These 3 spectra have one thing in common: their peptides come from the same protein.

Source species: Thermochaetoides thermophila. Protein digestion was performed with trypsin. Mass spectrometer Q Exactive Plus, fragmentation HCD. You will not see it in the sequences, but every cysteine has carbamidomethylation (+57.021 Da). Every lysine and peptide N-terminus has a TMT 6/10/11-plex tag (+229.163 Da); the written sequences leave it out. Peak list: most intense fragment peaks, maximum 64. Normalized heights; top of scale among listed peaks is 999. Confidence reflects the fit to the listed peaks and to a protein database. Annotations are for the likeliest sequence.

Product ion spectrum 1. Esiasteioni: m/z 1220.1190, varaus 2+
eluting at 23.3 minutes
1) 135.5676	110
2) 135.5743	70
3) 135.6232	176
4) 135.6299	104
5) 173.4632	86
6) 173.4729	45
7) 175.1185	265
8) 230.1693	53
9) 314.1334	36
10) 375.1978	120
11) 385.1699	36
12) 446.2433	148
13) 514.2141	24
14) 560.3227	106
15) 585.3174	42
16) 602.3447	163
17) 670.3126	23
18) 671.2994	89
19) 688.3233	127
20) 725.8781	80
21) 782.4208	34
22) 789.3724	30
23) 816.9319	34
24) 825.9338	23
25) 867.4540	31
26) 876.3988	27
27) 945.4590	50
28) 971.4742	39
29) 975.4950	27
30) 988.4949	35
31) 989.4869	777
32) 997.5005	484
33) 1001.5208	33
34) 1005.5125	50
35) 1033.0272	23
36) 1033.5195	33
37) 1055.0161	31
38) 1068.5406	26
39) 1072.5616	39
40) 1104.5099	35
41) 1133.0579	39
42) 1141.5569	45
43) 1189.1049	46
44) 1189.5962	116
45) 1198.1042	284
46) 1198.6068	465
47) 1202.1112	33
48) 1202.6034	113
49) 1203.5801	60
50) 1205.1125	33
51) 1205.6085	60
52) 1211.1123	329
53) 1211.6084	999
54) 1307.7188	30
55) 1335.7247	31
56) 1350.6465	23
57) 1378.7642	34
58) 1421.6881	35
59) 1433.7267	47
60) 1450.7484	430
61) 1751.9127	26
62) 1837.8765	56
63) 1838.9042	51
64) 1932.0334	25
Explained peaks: [(175.12, "y1"), (375.20, "y3"), (688.32, "y6"), (789.37, "y7"), (876.40, "y8"), (989.49, "y9"), (1104.51, "y10"), (1203.58, "y11"), (1350.65, "y12"), (1421.69, "y13"), (1837.88, "y17"), (997.50, "y18^2"), (1055.02, "y19^2"), (446.24, "b2"), (602.34, "b3"), (1335.72, "b10"), (1450.75, "b11"), (725.88, "b11^2"), (782.42, "b12^2"), (825.93, "b13^2"), (1751.91, "b14"), (1033.03, "b17^2"), (1068.54, "b18^2"), (1133.06, "b19^2"), (670.31, "y6-H2O"), (671.30, "y6-NH3"), (971.47, "y9-H2O"), (988.49, "y18-H2O^2"), (585.32, "b3-NH3"), (1001.52, "b7-NH3"), (1072.56, "b8-NH3"), (1433.73, "b11-NH3"), (816.93, "b13-H2O^2"), (867.45, "b14-H2O^2"), (1307.72, "a10"), (1211.11, "parent-H2O^2"), (1211.61, "parent-NH3^2"), (314.13, "int. PSE"), (385.17, "int. PSEA"), (514.21, "int. PSEAE"), (230.17, "intact tag")]
Match: TDRPVGYAFVDLSTPSEAER [99%]

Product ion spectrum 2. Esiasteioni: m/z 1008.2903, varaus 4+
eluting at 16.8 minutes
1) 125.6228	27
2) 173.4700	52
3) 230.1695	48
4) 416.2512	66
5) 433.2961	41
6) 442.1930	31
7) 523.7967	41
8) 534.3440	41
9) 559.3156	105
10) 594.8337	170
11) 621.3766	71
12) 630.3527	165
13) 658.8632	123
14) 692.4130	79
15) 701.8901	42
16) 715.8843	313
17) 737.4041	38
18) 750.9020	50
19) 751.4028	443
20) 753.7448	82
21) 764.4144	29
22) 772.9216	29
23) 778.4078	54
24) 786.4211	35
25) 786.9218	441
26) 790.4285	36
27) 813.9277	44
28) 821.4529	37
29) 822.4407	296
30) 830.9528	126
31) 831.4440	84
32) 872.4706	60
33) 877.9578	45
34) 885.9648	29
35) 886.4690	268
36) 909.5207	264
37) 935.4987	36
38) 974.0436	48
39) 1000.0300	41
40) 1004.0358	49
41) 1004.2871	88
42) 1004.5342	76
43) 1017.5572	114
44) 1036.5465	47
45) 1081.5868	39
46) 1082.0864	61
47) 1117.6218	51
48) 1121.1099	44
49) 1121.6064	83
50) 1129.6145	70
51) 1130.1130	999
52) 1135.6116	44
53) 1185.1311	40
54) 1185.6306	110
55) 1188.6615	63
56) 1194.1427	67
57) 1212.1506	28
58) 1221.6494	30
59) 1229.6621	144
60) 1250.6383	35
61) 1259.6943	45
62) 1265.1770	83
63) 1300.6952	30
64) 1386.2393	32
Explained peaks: [(433.30, "y2"), (534.34, "y3"), (621.38, "y4"), (692.41, "y5"), (821.45, "y6"), (935.50, "y7"), (1036.55, "y8"), (1135.61, "y9"), (1250.64, "y10"), (909.52, "y13^2"), (974.04, "y14^2"), (1017.56, "y15^2"), (1081.59, "y16^2"), (1130.11, "y17^2"), (753.74, "y17^3"), (1194.14, "y18^2"), (1229.66, "y19^2"), (1265.18, "y20^2"), (1300.70, "y21^2"), (1386.24, "y23^2"), (416.25, "b3^2"), (523.80, "b6^2"), (1117.62, "b7"), (559.32, "b7^2"), (1188.66, "b8"), (594.83, "b8^2"), (1259.69, "b9"), (630.35, "b9^2"), (658.86, "b10^2"), (715.88, "b11^2"), (751.40, "b12^2"), (786.92, "b13^2"), (822.44, "b14^2"), (886.47, "b15^2"), (1121.11, "y17-H2O^2"), (1121.61, "y17-NH3^2"), (1185.13, "y18-H2O^2"), (1185.63, "y18-NH3^2"), (778.41, "b13-NH3^2"), (813.93, "b14-NH3^2"), (877.96, "b15-NH3^2"), (1004.04, "parent-NH3^4"), (442.19, "int. PQSE"), (230.17, "intact tag"), (1004.29, "parent-NH3^4 13C"), (1004.53, "parent-NH3^4 13C2"), (1082.09, "y16^2 13C")]
Match: KEDSGAAAAGNAAAQPQSEPLKDVTNEASTGK [99%]

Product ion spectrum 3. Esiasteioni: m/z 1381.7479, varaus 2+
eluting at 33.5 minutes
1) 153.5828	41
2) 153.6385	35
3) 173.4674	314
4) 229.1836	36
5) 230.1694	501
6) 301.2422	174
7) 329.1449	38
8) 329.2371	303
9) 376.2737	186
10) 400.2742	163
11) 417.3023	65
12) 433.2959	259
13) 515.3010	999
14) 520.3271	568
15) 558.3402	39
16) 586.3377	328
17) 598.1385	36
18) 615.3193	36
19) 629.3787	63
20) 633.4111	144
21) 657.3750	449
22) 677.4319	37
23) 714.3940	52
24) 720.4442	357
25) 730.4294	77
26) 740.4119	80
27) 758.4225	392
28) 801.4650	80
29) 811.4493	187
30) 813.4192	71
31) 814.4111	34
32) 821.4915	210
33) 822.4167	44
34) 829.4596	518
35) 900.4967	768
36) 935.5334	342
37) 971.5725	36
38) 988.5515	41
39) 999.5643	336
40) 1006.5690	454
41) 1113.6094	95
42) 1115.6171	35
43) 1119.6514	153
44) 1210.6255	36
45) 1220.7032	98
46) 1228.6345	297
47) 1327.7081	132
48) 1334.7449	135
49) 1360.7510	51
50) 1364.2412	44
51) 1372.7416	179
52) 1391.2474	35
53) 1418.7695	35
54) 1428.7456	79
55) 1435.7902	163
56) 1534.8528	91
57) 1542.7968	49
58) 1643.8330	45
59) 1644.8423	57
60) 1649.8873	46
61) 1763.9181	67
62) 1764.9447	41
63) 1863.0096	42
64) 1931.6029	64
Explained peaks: [(376.27, "y1"), (433.30, "y2"), (520.33, "y3"), (633.41, "y4"), (720.44, "y5"), (821.49, "y6"), (935.53, "y7"), (1006.57, "y8"), (1119.65, "y9"), (1220.70, "y10"), (1334.74, "y11"), (1435.79, "y12"), (1534.85, "y13"), (1649.89, "y14"), (1763.92, "y15"), (1863.01, "y16"), (329.24, "b1"), (400.27, "b2"), (515.30, "b3"), (586.34, "b4"), (657.38, "b5"), (758.42, "b6"), (829.46, "b7"), (900.50, "b8"), (999.56, "b9"), (1113.61, "b10"), (1228.63, "b11"), (1327.71, "b12"), (1428.75, "b13"), (1542.80, "b14"), (1643.83, "b15"), (988.55, "y8-H2O"), (1418.77, "y12-NH3"), (740.41, "b6-H2O"), (811.45, "b7-H2O"), (1210.63, "b11-H2O"), (301.24, "a1"), (558.34, "a4"), (629.38, "a5"), (730.43, "a6"), (801.47, "a7"), (971.57, "a9"), (1372.74, "parent-H2O^2"), (329.14, "int. VND"), (230.17, "intact tag"), (1644.84, "b15 13C")]
Match: VADAATAAVNDVTNTLANTSISGK [99%]

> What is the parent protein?
RRM domain-containing protein (CTHT_0034440, G0S6C7, Chaetomium thermophilum).

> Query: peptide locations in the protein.
VADAATAAVNDVTNTLANTSISGK (8-31), TDRPVGYAFVDLSTPSEAER (89-108), KEDSGAAAAGNAAAQPQSEPLKDVTNEASTGK (182-213).

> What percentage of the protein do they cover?
The coverage comes to 76 of 369 residues, or 21%.